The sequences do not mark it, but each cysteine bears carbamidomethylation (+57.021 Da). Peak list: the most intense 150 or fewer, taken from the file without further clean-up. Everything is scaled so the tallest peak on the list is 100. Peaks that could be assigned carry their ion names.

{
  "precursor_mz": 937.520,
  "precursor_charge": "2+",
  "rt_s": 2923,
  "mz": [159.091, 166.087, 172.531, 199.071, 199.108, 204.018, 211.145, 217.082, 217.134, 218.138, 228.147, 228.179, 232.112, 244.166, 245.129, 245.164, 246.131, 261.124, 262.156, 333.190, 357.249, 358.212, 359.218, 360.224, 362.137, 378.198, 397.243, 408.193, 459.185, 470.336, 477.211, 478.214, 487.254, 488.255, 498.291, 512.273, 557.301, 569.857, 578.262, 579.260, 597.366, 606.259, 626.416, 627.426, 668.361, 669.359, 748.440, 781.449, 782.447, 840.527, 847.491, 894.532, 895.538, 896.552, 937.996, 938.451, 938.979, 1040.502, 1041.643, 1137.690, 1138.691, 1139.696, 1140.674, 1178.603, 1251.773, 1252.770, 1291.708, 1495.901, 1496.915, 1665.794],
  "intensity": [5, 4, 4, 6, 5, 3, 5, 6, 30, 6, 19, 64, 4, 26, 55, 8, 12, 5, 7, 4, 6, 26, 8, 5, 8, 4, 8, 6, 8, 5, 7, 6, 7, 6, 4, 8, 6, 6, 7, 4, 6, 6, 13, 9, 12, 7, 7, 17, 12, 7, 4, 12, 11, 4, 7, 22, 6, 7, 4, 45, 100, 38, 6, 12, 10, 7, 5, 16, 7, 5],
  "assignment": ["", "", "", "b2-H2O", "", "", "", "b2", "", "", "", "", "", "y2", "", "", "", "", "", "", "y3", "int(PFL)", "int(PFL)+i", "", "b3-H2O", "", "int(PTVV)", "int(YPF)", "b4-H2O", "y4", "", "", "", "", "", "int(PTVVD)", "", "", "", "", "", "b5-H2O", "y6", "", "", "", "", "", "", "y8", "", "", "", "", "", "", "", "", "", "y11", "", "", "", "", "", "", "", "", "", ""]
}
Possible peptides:
* ESYPFLPTVVDGVLLPK (probable, 90%)
Elemental formula: C90H140N18O25
Share of listed intensity explained: 23%
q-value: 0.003
Protein match: Carboxylic ester hydrolase (LOC100051065, A0A3Q2LAR7)
Protein's organism: Equus caballus

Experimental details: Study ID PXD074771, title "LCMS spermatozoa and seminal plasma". In terms of species, the sample is from Equus caballus. Ejaculates separated into seminal plasma and sperm pellet; proteins digested and analysed by Vanquish nanoLC with Orbitrap Exploris 240 in DDA mode; Sequest HT search against horse UniProt proteome, 1% FDR. Sample conditions: material: seminal plasma. The peptides result from digestion with trypsin. Fragment ions were generated by HCD.